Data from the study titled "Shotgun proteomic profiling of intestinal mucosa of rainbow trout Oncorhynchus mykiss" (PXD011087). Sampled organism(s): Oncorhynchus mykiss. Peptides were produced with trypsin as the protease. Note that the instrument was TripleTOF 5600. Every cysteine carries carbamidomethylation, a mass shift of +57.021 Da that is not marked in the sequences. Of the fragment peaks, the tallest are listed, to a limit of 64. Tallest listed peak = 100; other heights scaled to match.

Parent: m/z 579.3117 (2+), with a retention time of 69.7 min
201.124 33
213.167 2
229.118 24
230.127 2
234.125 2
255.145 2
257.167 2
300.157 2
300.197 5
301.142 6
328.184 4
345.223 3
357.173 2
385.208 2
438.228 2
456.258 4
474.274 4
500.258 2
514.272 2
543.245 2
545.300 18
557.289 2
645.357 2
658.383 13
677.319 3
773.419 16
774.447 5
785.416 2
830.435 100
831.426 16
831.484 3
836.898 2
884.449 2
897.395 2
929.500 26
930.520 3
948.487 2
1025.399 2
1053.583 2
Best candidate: DLVGDLAEAVR, high
Modifications: none
Monoisotopic mass: 1156.6088 Da
Precursor error: +0.0 ppm
Explained intensity: 78%
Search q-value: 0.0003
Organism: Oncorhynchus mykiss
Precursor neutral mass: 1156.609 Da
Peaks accounted for:
m/z 345.223: y3+ +AVR
m/z 474.274: y4+ +E
m/z 545.300: y5+ +A
m/z 658.383: y6+ +L
m/z 773.419: y7+ +D
m/z 830.435: y8+ +G
m/z 929.500: y9+ +V
m/z 229.118: b2+ +DL
m/z 328.184: b3+ +V
m/z 385.208: b4+ +G
m/z 884.449: b9+
m/z 456.258: y4-H2O+
m/z 201.124: a2+
m/z 300.197: a3+
m/z 300.157: internal DLA